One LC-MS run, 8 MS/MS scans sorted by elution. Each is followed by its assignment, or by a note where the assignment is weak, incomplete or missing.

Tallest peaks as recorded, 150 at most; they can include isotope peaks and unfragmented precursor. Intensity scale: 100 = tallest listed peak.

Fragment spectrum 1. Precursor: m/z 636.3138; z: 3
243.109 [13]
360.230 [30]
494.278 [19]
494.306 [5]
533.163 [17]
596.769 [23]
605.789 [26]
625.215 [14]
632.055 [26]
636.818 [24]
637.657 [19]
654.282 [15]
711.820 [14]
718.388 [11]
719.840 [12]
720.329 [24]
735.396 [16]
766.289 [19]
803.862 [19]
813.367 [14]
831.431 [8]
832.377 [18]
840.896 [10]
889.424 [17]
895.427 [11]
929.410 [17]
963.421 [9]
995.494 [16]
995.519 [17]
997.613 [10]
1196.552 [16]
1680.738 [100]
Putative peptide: LIGGQNNDTYNIEN[Deamidated]GRK
Reliability: 0.70
Lower-ranked matches: anything else (0.30)
Fragment matches:
internal QN 243.109
y3 360.230
y10(2+) 605.789
y12(2+) 719.840
y14-NH3(2+) 803.862
y7 831.431
y15-NH3(2+) 832.377
y15(2+) 840.896
b9-H2O 895.427
y15 1680.738

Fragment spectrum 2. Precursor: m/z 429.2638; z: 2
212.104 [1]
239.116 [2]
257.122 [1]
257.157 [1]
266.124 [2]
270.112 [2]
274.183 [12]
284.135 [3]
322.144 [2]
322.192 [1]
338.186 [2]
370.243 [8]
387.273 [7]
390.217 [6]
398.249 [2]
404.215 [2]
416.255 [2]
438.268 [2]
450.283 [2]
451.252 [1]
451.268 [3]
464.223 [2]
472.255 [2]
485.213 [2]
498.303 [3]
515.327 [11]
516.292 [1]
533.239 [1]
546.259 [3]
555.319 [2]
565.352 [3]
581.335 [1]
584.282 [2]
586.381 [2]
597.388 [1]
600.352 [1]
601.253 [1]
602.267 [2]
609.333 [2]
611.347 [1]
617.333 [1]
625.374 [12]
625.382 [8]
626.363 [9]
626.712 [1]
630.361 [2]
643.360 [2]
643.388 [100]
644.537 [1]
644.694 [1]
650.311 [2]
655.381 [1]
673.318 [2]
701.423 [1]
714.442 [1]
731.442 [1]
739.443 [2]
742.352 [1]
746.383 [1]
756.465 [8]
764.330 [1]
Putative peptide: TIQQLVR
Reliability: 0.99
Lower-ranked matches: nothing close
Explained intensity: 62%
Bonds covered: 5 of 6
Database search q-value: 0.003
Organism: Flavobacterium johnsoniae
Termini: one end was not made by the enzyme
Fragment matches:
internal QQ 257.122
y2-NH3 257.157
y2 274.183
y5(2+) 322.192
y3-NH3 370.243
y3 387.273
y4-NH3 498.303
y4 515.327
y5-NH3 626.363
y5 643.388
y6-NH3 739.443
y6 756.465

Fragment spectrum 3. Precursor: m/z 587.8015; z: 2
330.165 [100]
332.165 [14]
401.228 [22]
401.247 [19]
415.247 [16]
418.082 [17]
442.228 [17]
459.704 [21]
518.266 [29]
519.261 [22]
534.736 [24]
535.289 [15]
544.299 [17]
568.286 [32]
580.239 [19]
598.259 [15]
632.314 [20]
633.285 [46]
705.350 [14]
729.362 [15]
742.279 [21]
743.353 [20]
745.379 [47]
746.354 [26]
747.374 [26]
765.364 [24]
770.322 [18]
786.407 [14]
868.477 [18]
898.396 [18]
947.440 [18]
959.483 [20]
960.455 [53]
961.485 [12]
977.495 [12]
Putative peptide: TLDVLN[Deamidated]ENQK
Reliability: 0.40
Lower-ranked matches: TLDVLNENQ[Deamidated]K (0.35); TLDVLNEN[Deamidated]QK (0.20)
Fragment matches for the leading candidate:
b3 330.165
y4 518.266
y5 633.285
y6 746.354
y8 960.455

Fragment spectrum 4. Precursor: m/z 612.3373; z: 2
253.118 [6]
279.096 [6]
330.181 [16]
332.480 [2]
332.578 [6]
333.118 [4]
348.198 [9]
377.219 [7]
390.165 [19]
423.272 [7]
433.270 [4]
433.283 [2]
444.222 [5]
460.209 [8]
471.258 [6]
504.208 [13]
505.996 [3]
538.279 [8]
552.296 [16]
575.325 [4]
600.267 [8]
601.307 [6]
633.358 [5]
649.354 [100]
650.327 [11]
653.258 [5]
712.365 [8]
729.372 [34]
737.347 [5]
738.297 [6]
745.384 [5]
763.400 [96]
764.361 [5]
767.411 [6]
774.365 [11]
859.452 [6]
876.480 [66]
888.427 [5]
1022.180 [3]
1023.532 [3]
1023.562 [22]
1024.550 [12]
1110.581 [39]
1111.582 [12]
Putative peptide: ISFINPEYIK
Reliability: 0.99
Lower-ranked matches: nothing close
Explained intensity: 67%
Bonds covered: 6 of 9
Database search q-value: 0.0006
Termini: one end was not made by the enzyme
Fragment matches:
b3-H2O 330.181
b3 348.198
internal PEY 390.165
internal NPEY 504.208
y4 552.296
b5 575.325
y5 649.354
y6-H2O 745.384
y6 763.400
y7-NH3 859.452
y7 876.480
y8 1023.562
y9 1110.581
y9 M+1 1111.582

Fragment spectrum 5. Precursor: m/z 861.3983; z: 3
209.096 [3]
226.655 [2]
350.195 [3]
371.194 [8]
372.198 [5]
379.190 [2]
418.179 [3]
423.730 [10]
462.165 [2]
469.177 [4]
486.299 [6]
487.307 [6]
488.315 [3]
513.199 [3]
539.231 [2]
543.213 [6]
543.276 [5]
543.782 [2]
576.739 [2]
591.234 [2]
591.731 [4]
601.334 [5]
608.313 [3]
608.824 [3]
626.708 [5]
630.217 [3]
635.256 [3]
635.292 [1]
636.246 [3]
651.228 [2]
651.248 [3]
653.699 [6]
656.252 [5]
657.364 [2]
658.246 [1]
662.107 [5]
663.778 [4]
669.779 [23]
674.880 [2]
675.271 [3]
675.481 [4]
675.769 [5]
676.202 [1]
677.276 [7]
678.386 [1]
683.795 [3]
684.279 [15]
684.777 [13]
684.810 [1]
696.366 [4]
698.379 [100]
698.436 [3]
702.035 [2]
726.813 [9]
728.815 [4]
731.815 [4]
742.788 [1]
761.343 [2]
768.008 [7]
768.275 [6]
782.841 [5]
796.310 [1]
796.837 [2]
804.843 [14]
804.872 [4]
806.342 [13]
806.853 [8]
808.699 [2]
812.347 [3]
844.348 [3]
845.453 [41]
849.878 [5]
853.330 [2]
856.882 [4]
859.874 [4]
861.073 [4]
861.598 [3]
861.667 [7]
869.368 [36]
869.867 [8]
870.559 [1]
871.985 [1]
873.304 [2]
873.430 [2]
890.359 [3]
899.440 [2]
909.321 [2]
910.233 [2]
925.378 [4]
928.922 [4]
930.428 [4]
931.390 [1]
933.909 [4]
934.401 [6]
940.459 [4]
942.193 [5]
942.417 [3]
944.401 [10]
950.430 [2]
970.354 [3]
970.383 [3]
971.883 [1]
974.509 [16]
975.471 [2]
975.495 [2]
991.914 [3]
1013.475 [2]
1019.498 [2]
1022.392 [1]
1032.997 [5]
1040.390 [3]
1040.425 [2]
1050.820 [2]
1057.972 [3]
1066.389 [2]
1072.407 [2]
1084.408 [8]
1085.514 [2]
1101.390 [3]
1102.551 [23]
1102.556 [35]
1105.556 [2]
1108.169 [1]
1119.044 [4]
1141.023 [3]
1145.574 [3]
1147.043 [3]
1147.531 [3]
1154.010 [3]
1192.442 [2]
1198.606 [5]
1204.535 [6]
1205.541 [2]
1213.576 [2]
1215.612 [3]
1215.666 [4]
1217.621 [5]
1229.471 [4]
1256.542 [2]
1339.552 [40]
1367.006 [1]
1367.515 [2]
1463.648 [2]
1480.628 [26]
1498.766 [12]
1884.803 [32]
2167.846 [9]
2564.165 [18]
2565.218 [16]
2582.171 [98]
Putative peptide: TGMGDGQ[Deamidated]HANNPWLQEFPDPITR
Reliability: 0.60
Lower-ranked matches: TGMGDGQHAN[Deamidated]NPWLQEFPDPITR (0.30); TGMGDGQHANN[Deamidated]PWLQEFPDPITR (0.05)
Fragment matches for the leading candidate:
internal LQE 371.194
b5 462.165
y4 486.299
y9-NH3(2+) 543.276
y9-NH3(2+) M+1 543.782
b12(2+) 591.234
y5 601.334
y10(2+) 608.313
b7-H2O 630.217
b13-H2O(2+) 675.271
b13-NH3(2+) 675.769
b13(2+) 684.279
b13(2+) M+1 684.777
y6 698.379
b14-H2O(2+) 731.815
b8-NH3 768.275
b15(2+) 804.843
y7 845.453
b16(2+) 869.368
b16(2+) M+1 869.867
y15(2+) 899.440
b17-H2O(2+) 933.909
b17-NH3(2+) 934.401
b10 970.383
y8 974.509
b19-NH3(2+) 1040.425
b11-H2O 1066.389
b11 1084.408
y9-NH3 1085.514
y9 1102.551
y20(2+) 1147.043
b21(2+) 1154.010
y10-NH3 1198.606
b22(2+) 1204.535
y10 1215.612
b14 1480.628
y12 1498.766
b17 1884.803
precursor 2582.171

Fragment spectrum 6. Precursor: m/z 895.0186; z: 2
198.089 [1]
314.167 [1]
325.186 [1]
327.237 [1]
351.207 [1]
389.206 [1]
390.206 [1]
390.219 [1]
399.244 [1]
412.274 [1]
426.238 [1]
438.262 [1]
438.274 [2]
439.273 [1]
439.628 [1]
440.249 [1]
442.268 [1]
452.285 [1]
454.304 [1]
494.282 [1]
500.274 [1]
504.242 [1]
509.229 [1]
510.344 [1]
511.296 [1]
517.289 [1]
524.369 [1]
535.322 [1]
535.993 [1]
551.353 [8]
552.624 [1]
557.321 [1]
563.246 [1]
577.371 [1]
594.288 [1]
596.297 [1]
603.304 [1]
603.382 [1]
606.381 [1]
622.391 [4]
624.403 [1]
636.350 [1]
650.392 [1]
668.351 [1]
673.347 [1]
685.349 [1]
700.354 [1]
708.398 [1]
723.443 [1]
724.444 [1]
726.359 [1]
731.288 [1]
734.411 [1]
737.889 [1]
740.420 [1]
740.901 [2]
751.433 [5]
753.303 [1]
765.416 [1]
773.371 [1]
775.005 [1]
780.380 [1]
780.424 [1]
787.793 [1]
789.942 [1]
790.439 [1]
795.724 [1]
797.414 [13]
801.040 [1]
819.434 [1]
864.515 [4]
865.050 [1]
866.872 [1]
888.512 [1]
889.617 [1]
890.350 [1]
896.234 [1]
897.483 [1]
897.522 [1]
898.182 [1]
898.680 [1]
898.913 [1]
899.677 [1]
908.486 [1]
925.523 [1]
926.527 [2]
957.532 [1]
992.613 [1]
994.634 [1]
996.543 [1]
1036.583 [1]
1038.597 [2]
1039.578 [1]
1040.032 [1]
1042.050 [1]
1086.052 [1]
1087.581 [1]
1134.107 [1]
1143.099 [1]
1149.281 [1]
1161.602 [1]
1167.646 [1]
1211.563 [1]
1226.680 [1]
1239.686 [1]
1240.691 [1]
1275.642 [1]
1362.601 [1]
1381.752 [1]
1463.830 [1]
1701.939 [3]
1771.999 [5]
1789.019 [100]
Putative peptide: PLVQIAEIKPPVDANGK
Reliability: 0.90
Lower-ranked matches: nothing close
Explained intensity: 70%
Bonds covered: 11 of 16
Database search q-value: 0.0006
Organism: Flavobacterium johnsoniae
Termini: one end was not made by the enzyme
Fragment matches:
y8-H2O(2+) 390.206
b4 438.274
b4 M+1 439.273
internal AEIK 442.268
internal LVQI 454.304
y5 504.242
b5 551.353
internal PPVDAN 594.288
y6 603.304
b6 622.391
y7 700.354
a7 723.443
a7 M+1 724.444
b7-NH3 734.411
y14(2+) 740.420
b7 751.433
y8-NH3 780.380
y15(2+) 789.942
y15(2+) M+1 790.439
y8 797.414
b8 864.515
y9-NH3 908.486
b9 992.613
y10 1038.597
y11 1167.646
precursor 1789.019

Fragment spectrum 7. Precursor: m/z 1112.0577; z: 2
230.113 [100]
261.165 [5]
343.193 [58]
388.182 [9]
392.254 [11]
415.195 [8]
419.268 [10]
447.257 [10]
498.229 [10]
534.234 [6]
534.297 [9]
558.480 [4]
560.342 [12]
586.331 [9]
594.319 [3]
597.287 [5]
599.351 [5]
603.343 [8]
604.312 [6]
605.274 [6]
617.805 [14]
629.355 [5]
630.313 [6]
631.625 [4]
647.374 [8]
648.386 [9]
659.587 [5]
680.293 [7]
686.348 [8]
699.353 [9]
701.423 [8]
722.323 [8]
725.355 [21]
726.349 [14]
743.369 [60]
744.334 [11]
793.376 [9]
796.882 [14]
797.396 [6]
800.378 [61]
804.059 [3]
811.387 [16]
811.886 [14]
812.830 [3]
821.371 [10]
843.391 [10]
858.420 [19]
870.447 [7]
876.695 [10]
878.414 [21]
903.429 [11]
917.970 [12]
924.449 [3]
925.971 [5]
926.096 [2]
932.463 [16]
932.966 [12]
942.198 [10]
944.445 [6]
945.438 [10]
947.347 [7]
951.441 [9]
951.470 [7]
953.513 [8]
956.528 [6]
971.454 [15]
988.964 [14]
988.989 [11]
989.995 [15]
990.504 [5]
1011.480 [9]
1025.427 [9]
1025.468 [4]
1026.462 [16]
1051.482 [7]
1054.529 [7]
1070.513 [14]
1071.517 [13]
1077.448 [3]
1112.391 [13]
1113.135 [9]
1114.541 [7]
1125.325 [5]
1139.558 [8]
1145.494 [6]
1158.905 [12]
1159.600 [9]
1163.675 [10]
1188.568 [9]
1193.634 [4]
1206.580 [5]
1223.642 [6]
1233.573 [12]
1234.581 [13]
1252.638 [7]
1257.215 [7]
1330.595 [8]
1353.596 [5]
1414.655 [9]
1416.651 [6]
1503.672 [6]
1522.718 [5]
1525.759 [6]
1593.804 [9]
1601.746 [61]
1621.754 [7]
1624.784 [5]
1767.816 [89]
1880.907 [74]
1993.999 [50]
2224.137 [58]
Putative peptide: GAGASATGGIGGNVYNSSVFLLPN
Reliability: 0.90
Lower-ranked matches: nothing close
Explained intensity: 45%
Bonds covered: 11 of 23
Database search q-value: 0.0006
Organism: Flavobacterium johnsoniae
Termini: one end was not made by the enzyme
Fragment matches:
y2 230.113
y3 343.193
internal NSSV 388.182
b6 415.195
internal SVFL 447.257
b7-H2O 498.229
y5-NH3 586.331
y5 603.343
b10-H2O 725.355
b10 743.369
b11 800.378
b13 971.454
b14 1070.513
b14 M+1 1071.517
b15 1233.573
b15 M+1 1234.581
y11 1252.638
b16-NH3 1330.595
b17-H2O 1416.651
b18-H2O 1503.672
y15 1593.804
b20 1767.816
b21 1880.907
b22 1993.999

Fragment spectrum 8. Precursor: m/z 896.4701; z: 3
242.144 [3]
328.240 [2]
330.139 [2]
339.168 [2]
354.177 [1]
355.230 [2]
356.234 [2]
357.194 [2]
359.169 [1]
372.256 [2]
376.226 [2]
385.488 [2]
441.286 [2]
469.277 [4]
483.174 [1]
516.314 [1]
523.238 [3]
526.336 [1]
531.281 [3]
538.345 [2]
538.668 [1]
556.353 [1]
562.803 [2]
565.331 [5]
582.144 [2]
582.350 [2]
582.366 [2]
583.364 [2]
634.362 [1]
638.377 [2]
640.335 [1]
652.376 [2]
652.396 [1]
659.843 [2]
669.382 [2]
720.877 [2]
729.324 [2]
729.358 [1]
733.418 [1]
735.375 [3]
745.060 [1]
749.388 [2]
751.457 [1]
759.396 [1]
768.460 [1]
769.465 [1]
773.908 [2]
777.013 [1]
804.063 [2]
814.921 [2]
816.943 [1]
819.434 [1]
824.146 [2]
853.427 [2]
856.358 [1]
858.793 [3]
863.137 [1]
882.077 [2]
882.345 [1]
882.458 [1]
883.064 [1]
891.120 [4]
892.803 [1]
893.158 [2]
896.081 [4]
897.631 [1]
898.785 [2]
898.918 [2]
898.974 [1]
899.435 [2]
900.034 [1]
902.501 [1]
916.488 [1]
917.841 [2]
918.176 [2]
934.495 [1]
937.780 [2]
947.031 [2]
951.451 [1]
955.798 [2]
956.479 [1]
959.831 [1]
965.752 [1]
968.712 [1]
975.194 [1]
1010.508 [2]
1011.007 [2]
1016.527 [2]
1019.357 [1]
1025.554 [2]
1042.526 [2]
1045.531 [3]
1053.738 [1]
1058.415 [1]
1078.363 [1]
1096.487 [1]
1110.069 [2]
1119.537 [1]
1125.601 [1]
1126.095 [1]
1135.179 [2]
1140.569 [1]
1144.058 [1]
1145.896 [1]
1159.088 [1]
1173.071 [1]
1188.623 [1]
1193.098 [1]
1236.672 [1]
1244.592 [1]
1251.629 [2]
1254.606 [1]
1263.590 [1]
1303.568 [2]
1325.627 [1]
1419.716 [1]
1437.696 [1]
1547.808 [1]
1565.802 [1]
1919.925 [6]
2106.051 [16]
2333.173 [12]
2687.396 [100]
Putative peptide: IGALNLSVN[Deamidated]GNFSYIKNEITYIDK
Reliability: 0.35
Lower-ranked matches: IGALNLSVNGN[Deamidated]FSYIKNEITYIDK (0.05); anything else (0.60)
Fragment matches for the leading candidate:
b4 355.230
b5 469.277
b6-NH3 565.331
b6 582.366
b7-NH3 652.376
b7 669.382
y12-NH3(2+) 735.375
b8 768.460
b8 M+1 769.465
y16-H2O(2+) 951.451
b19-NH3(2+) 1016.527
y19(2+) 1110.069
y10 1236.672
y16 1919.925
y18 2106.051
y20 2333.173
precursor 2687.396

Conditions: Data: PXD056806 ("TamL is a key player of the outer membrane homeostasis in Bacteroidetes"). Organism: Flavobacterium johnsoniae. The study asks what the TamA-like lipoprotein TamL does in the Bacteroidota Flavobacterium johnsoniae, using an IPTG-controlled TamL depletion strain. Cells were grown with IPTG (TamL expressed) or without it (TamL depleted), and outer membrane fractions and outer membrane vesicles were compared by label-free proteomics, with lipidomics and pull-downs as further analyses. Conditions of this sample: medium: CYE medium. enzyme=trypsin. Instrument: timsTOF Pro.